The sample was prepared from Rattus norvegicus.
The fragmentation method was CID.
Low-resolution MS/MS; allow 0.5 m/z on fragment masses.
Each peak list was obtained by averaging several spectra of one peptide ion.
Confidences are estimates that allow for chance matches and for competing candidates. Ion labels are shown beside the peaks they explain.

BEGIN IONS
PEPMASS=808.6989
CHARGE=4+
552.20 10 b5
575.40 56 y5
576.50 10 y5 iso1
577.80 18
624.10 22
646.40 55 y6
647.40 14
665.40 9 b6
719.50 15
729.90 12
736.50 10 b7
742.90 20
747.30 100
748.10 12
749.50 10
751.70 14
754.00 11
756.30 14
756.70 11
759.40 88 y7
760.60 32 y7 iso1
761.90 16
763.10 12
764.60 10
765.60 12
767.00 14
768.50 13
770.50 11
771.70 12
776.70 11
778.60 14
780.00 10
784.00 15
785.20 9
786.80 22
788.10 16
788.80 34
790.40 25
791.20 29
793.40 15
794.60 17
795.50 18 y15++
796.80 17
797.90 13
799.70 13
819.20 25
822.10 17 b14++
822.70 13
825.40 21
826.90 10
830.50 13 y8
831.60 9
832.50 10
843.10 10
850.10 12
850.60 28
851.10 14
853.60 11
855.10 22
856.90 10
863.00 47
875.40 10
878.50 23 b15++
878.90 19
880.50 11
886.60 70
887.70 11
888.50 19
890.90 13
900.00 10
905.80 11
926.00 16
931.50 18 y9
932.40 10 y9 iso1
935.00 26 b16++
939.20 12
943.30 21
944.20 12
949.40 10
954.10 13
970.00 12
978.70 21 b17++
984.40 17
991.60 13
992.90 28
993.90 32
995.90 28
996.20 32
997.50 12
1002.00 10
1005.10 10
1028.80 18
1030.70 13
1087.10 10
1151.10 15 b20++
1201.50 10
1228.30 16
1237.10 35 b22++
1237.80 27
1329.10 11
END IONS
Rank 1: LDPLIIAFDRPFLMIISDTETAIAPFLAK (99%)
Intensity explained: 24% | Bonds covered: 12 of 28 | Source protein: Serine protease inhibitor A3N (Serpina3n, P09006) | Location: 385-413 | Species: Rattus norvegicus | Order not fixed by the main ion series: L1-I5, F8-M14, D18-E20, P25-K29